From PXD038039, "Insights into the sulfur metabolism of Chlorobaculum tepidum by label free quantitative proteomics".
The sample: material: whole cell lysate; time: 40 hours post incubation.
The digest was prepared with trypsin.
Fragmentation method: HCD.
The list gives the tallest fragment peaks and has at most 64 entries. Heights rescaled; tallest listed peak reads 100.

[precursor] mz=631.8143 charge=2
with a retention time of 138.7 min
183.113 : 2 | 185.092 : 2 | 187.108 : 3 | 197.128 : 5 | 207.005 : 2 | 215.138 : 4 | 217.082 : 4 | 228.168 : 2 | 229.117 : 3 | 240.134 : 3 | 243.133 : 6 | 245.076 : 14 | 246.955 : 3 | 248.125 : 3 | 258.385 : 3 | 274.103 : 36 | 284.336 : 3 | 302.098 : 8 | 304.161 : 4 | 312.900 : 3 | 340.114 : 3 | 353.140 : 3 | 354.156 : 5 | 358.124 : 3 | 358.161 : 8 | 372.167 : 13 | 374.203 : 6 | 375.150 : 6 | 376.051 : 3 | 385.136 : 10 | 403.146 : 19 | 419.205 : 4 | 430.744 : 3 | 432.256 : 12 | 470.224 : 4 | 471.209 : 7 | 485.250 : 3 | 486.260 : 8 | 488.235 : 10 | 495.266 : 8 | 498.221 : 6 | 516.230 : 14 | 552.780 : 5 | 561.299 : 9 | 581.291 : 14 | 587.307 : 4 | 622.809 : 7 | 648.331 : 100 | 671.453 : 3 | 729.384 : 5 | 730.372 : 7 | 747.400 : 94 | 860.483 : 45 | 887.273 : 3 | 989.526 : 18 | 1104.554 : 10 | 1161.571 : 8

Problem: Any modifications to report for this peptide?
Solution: No modifications to list.

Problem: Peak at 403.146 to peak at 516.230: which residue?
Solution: Spacing 113.084 -> leucine or isoleucine (L/I), residue mass 113.084.

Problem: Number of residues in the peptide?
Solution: It contains 11 residues.

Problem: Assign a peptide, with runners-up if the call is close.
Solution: {"TGDELVSEKER": "confident, 99%"}

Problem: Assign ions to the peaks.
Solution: 648.331 (y5); 747.400 (y6); 860.483 (y7); 274.103 (b3); 403.146 (b4); 989.526 (y8); 581.291 (y10 2+); 245.076 (internal DE); 516.230 (b5); 432.256 (y3); 1104.554 (y9); 385.136 (b4-H2O); 488.235 (a5); 561.299 (y4); 495.266 (y8 2+); 1161.571 (y10); 486.260 (y8-H2O 2+); 358.161 (internal DEL); 302.098 (internal GDE); 730.372 (y6-NH3); 622.809 (precursor-H2O 2+); 374.203 (y6 2+); 243.133 (internal EL); 375.150 (a4); 498.221 (b5-H2O); 729.384 (y6-H2O); 552.780 (y9 2+); 217.082 (internal SE); 215.138 (internal EL-CO); 304.161 (y2); 430.744 (y7 2+); 187.108 (internal VS)

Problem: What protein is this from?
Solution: Sulfate adenylyltransferase (sat, Q8KE30), residues 19 to 29.

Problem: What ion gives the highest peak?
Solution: m/z 648.331 represents y5, namely the last 5 residues (SEKER), charge 1+.